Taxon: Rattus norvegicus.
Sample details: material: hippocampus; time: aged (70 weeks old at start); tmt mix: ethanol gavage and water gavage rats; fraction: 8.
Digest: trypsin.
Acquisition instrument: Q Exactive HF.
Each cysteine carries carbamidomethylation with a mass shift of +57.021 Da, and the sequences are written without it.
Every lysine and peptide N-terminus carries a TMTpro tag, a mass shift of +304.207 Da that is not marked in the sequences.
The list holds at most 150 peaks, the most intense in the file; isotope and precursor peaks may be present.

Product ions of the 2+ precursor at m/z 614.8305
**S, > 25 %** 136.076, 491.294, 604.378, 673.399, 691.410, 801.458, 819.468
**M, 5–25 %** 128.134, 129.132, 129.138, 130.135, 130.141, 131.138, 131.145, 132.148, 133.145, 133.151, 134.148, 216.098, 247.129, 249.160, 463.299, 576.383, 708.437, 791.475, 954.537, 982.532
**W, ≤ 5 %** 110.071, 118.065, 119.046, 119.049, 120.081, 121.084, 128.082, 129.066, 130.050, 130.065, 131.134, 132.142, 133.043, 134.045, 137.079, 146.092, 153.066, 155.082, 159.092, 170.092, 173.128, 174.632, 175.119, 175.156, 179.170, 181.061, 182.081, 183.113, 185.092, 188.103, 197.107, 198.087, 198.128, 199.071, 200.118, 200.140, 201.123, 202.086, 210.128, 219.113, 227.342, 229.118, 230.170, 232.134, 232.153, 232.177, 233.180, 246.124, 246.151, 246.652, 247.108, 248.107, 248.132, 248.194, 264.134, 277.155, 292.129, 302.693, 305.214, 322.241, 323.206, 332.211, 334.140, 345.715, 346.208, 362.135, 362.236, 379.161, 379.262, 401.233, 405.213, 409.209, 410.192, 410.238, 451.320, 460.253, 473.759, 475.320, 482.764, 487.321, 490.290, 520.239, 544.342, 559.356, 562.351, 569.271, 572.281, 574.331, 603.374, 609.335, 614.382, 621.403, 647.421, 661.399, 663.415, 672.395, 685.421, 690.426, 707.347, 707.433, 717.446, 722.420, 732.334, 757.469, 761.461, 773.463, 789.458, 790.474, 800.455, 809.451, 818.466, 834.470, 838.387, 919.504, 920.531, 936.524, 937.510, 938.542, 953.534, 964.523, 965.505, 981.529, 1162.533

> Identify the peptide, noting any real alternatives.
WLSQYID
Assignment confidence: 98%

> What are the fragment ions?
* 128.13 = reporter
* 129.13 = reporter
* 129.14 = reporter
* 130.14 = reporter
* 130.14 = reporter
* 131.13 = reporter
* 131.14 = reporter
* 131.15 = reporter
* 132.14 = reporter
* 132.15 = reporter
* 133.15 = reporter
* 133.15 = reporter
* 134.15 = reporter
* 136.08 = imm Y
* 137.08 = imm Y 13C
* 159.09 = imm W
* 173.13 = LS-CO internal
* 183.11 = LS-H2O internal
* 188.10 = SQ-CO internal
* 198.09 = SQ-H2O internal
* 201.12 = LS internal
* 216.10 = SQ internal
* 229.12 = y2-H2O
* 247.13 = y2
* 248.13 = y2 13C
* 249.16 = YI-CO internal
* 264.13 = QY-CO internal
* 277.16 = YI internal
* 292.13 = QY internal
* 305.21 = intact tag
* 379.16 = SQY internal
* 405.21 = QYI internal
* 410.19 = y3
* 463.30 = a1
* 491.29 = b1
* 520.24 = y4-H2O
* 576.38 = a2
* 604.38 = b2
* 663.42 = a3
* 673.40 = b3-H2O
* 691.41 = b3
* 791.48 = a4
* 801.46 = b4-H2O
* 819.47 = b4
* 954.54 = a5
* 964.52 = b5-H2O
* 965.51 = b5-NH3
* 982.53 = b5